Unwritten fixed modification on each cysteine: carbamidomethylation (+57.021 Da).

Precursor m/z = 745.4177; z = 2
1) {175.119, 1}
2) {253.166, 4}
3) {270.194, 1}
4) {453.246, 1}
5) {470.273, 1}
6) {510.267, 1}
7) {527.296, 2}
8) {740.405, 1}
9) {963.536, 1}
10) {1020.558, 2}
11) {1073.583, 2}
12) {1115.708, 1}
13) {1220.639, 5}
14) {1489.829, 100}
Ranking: {"LRFSFVNVGPPTR": "99%"}
Modified residues: none
Molecular formula: C69H108N20O17
Theoretical neutral mass: 1488.8201 Da
Matched intensity: 99%
Backbone bonds with an ion: 6 of 12
Identified fragments:
y1	175.119
b2-NH3	253.166
b2	270.194
y4-NH3	453.246
y4	470.273
y5-NH3	510.267
y5	527.296
y7	740.405
b8	963.536
b9	1020.558
y10	1073.583
y11	1220.639
precursor	1489.829

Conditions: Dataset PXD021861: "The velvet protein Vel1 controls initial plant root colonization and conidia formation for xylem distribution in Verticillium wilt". Taxonomy: Verticillium dahliae JR2. Conditions of this sample: strain: JR2; material: mycelium; medium: potato dextrose medium; time: 72 h growth; extract: GFP-Trap affinity pull-down. Digested with trypsin. Instrument: Q Exactive HF. Multiply charged fragments may be listed at their singly charged m/z, since the data were charge-deconvoluted.